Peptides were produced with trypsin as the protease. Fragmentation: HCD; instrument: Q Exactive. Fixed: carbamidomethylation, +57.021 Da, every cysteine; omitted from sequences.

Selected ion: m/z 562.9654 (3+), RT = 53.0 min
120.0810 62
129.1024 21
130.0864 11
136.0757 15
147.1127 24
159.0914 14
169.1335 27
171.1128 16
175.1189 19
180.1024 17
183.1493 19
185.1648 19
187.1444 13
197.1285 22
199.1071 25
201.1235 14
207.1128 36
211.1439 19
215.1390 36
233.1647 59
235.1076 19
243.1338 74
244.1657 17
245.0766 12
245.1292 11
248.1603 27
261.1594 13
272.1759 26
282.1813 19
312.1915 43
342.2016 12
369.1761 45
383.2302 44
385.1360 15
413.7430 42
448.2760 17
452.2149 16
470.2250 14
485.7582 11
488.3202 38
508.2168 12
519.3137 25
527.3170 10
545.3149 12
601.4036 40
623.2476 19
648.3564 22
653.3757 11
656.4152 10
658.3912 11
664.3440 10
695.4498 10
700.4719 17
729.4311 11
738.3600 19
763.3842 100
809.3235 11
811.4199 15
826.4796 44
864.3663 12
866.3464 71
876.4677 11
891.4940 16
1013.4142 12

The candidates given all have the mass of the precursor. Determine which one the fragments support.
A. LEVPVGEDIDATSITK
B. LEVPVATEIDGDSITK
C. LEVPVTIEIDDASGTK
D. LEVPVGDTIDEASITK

Option D, LEVPVGDTIDEASITK.

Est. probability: 99%
Ion assignments: 129.10 [y1-H2O], 130.09 [y1-NH3], 147.11 [y1], 215.14 [a2], 243.13 [b2], 248.16 [y2], 342.20 [b3], 369.18 [int. PVGD], 448.28 [y4], 470.23 [int. PVGDT], 519.31 [y5], 648.36 [y6], 664.34 [y13-H2O^2], 763.38 [y7], 811.42 [b8], 876.47 [y8]